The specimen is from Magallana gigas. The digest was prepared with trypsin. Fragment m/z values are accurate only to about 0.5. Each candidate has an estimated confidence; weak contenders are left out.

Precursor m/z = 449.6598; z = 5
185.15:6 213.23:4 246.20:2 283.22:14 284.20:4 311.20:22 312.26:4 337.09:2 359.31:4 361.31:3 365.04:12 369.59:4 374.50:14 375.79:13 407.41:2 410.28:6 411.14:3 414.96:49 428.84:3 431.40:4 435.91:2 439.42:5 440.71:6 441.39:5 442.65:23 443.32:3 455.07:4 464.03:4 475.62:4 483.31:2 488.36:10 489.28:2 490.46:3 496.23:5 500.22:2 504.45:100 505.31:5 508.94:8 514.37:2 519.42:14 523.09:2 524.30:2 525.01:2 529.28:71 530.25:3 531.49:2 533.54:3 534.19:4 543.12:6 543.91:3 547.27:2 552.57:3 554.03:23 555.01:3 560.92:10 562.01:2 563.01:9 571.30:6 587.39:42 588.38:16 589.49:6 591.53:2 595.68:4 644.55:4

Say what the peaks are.
b2 = 213.23; y3 = 361.31; b10³⁺ = 374.50; y10³⁺ = 375.79; b9²⁺ = 504.45; b10²⁺ = 560.92; y10²⁺ = 563.01

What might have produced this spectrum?
IVDKDGIHELPTIKPQVSVR - confident